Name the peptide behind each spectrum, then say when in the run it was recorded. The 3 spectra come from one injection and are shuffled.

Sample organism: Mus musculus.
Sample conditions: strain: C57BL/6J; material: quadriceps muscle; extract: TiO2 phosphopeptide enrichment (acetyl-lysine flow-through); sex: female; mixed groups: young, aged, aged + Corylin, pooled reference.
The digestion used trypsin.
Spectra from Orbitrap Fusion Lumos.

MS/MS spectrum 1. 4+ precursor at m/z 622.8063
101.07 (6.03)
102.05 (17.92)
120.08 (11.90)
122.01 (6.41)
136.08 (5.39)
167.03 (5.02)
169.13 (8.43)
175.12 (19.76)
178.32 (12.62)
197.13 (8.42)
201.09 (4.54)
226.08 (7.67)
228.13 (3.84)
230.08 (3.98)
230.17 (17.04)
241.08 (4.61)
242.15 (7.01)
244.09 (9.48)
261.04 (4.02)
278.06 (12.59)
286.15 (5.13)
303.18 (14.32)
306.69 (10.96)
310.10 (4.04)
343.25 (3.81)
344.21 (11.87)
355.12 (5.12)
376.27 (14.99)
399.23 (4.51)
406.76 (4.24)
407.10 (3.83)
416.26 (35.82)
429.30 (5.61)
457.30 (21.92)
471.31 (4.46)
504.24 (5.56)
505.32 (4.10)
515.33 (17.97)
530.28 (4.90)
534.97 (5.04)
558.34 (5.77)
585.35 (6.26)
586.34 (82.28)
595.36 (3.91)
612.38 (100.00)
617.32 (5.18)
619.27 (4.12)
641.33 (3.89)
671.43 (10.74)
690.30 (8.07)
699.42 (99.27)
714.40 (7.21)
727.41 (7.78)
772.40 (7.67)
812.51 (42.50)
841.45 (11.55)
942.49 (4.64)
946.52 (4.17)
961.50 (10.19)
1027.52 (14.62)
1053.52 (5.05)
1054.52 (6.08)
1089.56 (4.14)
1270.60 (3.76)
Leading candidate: (tmt)-NIELIC(mmts)QENEGENDPVLQR
Match probability: 99%
Fragment matches:
101.07 immonium Q
102.05 immonium E
169.13 int. PV-CO
175.12 y1
197.13 int. PV
226.08 int. EN-H2O
230.08 int. ND
230.17 cleaved tag
242.15 int. LQ
244.09 int. EN
278.06 int. C(mmts)Q
286.15 y2-NH3
303.18 y2
306.69 y5^2+
344.21 b1
399.23 y3-NH3
407.10 int. C(mmts)QE
416.26 y3
429.30 a2
457.30 b2
515.33 y4
558.34 a3
586.34 b3
595.36 y5-NH3
612.38 y5
671.43 a4
699.42 b4
727.41 y6
812.51 b5
841.45 y7
961.50 b6
1027.52 y9
1089.56 b7
1270.60 y11
RT: 67.7 min

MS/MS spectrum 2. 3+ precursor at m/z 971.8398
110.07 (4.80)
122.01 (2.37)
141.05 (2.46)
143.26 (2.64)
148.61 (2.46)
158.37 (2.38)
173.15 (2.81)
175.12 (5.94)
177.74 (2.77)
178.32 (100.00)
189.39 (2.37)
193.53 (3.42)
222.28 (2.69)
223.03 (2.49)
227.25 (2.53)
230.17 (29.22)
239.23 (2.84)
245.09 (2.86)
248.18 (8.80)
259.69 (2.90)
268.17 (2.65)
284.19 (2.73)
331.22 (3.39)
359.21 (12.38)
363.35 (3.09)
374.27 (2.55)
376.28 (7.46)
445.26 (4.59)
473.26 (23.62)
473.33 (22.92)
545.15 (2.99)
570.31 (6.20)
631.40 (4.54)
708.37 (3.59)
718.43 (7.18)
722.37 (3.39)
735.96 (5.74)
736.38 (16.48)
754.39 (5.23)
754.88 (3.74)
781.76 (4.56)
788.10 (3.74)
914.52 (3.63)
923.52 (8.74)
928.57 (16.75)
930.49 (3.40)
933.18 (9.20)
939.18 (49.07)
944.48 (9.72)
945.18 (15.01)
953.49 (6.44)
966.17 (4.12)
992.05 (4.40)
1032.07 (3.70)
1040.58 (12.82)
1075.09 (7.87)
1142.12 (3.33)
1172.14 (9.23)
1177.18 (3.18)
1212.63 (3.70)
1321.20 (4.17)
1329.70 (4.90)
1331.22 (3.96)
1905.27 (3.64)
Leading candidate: (tmt)-ENPPS(ph)PHSNSSGK(tmt)QPLSGTPK(tmt)
Match probability: 90%
Fragment matches:
110.07 immonium H
230.17 cleaved tag
331.22 a1
359.21 b1
376.28 y1
445.26 a2
473.26 b2
473.33 y2
570.31 b3
631.40 y4
718.43 y5
735.96 y10^2+
736.38 b5-H3PO4
914.52 y14-H2O^2+
923.52 y14^2+
928.57 y7
939.18 parent-H3PO4^3+
944.48 b14-H3PO4^2+
966.17 parent-NH3^3+
992.05 y15^2+
1032.07 y16-NH3^2+
1040.58 y16^2+
1075.09 y17-H3PO4^2+
1172.14 y19-H3PO4^2+
1212.63 y19-NH3^2+
RT: 32.1 min

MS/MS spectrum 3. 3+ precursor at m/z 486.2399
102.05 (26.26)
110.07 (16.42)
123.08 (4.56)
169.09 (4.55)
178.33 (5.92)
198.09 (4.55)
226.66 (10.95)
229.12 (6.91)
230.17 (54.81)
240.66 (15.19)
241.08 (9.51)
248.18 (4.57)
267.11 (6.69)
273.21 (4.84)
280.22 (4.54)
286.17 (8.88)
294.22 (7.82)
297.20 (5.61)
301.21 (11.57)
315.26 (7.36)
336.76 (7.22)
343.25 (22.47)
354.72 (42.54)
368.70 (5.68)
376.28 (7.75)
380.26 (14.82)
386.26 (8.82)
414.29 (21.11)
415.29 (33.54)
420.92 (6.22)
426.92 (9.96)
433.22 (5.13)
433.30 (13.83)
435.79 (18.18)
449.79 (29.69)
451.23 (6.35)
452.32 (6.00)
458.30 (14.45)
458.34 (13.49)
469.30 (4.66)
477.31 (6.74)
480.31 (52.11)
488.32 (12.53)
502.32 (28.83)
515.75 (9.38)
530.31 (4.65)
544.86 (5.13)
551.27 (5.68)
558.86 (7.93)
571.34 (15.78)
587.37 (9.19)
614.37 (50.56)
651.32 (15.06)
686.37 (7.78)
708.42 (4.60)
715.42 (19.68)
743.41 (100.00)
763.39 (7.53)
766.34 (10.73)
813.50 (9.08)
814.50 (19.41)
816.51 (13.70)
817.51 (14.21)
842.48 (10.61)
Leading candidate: (tmt)-IHLDC(mmts)S(ph)GK(tmt)
Match probability: 99%
Fragment matches:
110.07 immonium H
230.17 cleaved tag
240.66 b2^2+
297.20 b3^2+
315.26 a1
343.25 b1
354.72 b4^2+
376.28 y1
433.30 y2
452.32 a2
480.31 b2
502.32 y3-H3PO4
651.32 y4-H3PO4
708.42 b4
766.34 y5-H3PO4
RT: 55.4 min